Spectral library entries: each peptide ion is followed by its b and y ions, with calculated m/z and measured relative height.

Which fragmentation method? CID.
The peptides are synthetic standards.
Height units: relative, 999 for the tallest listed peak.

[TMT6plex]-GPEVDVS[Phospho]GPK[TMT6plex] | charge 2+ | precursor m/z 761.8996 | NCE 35
[
287.192 / 50 [b1]
376.276 / 300 [y1]
456.225 / 10 [y6^2]
473.328 / 200 [y2]
513.287 / 200 [b3]
530.350 / 969 [y3]
570.281 / 50 [y8^2]
612.355 / 170 [b4]
618.807 / 20 [y9^2]
697.348 / 200 [y4]
727.382 / 999 [b5]
796.417 / 210 [y5]
826.451 / 200 [b6]
911.444 / 50 [y6]
993.449 / 20 [b7]
1010.512 / 60 [y7]
1050.471 / 30 [b8]
1139.555 / 10 [y8]
1147.523 / 50 [b9]
1236.607 / 40 [y9]
]

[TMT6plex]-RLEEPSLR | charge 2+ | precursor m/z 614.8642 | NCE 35
[
175.119 / 30 [y1]
288.203 / 30 [y2]
379.224 / 30 [b4^2]
386.271 / 110 [b1]
422.232 / 30 [y7^2]
427.750 / 20 [b5^2]
471.266 / 70 [b6^2]
472.288 / 999 [y4]
499.355 / 70 [b2]
527.808 / 120 [b7^2]
628.398 / 300 [b3]
730.373 / 50 [y6]
757.441 / 759 [b4]
843.457 / 170 [y7]
941.525 / 40 [b6]
1054.609 / 180 [b7]
]

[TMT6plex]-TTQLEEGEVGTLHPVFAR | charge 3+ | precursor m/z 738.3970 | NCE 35
[
363.706 / 51 [y6^2]
393.224 / 51 [y3]
420.248 / 51 [y7^2]
432.266 / 34 [b2]
470.772 / 51 [y8^2]
492.293 / 68 [y4]
499.283 / 102 [y9^2]
548.817 / 237 [y10^2]
560.324 / 169 [b3]
589.346 / 999 [y5]
641.849 / 102 [y12^2]
673.408 / 203 [b4]
706.370 / 525 [y13^2]
726.405 / 880 [y6]
770.891 / 34 [y14^2]
802.451 / 322 [b5]
812.923 / 356 [b13^2]
827.433 / 34 [y15^2]
839.489 / 169 [y7]
861.449 / 51 [b14^2]
891.463 / 51 [y16^2]
910.983 / 135 [b15^2]
931.493 / 237 [b6]
940.536 / 102 [y8]
941.987 / 85 [y17^2]
984.517 / 51 [b16^2]
988.515 / 119 [b7]
997.558 / 356 [y9]
1020.036 / 152 [b17^2]
1096.626 / 85 [y10]
1117.557 / 288 [b8]
1216.626 / 85 [b9]
1273.647 / 17 [b10]
1374.695 / 17 [b11]
1487.779 / 85 [b12]
]

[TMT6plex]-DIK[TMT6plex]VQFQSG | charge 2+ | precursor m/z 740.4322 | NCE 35
[
345.197 / 150 [b1]
458.281 / 130 [b2]
521.837 / 430 [b5^2]
566.257 / 10 [y5]
595.371 / 360 [b6^2]
659.400 / 999 [b7^2]
665.325 / 20 [y6]
702.916 / 340 [b8^2]
815.539 / 100 [b3]
914.608 / 100 [b4]
1022.583 / 90 [y7]
1042.666 / 120 [b5]
1135.667 / 170 [y8]
1189.734 / 60 [b6]
]

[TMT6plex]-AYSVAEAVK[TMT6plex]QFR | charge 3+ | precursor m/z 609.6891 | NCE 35
[
175.119 / 40 [y1]
301.207 / 140 [b1]
322.187 / 60 [y2]
404.256 / 40 [y4^2]
450.246 / 80 [y3]
453.790 / 80 [y5^2]
464.271 / 120 [b2]
489.308 / 999 [y6^2]
551.303 / 140 [b3]
553.830 / 80 [y7^2]
589.348 / 160 [y8^2]
638.882 / 80 [y9^2]
650.371 / 300 [b4]
682.398 / 240 [y10^2]
689.411 / 300 [b9^2]
721.408 / 260 [b5]
753.440 / 519 [b10^2]
763.930 / 320 [y11^2]
807.504 / 120 [y4]
826.974 / 639 [b11^2]
850.451 / 460 [b6]
906.572 / 40 [y5]
921.488 / 160 [b7]
977.609 / 60 [y6]
1020.556 / 60 [b8]
1106.652 / 40 [y7]
1177.689 / 40 [y8]
]

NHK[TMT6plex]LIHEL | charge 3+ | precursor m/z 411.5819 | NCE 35
[
132.102 / 29 [y1]
252.109 / 271 [b2]
261.145 / 71 [y2]
305.187 / 528 [b3^2]
361.729 / 257 [b4^2]
398.203 / 128 [y3]
418.271 / 128 [b5^2]
486.801 / 770 [b6^2]
491.318 / 999 [y6^2]
511.287 / 114 [y4]
551.322 / 500 [b7^2]
559.848 / 442 [y7^2]
624.372 / 328 [y5]
722.451 / 14 [b4]
835.535 / 43 [b5]
]

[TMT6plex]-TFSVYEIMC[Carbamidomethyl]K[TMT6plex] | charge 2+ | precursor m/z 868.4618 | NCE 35
[
331.218 / 150 [b1]
376.276 / 170 [y1]
478.286 / 220 [b2]
536.306 / 370 [y2]
565.318 / 450 [b3]
664.387 / 440 [b4]
667.347 / 639 [y3]
780.431 / 579 [y4]
827.450 / 370 [b5]
909.474 / 420 [y5]
956.493 / 759 [b6]
1069.577 / 460 [b7]
1072.537 / 999 [y6]
1171.605 / 240 [y7]
1200.617 / 220 [b8]
1258.637 / 390 [y8]
1360.648 / 80 [b9]
1405.706 / 270 [y9]
]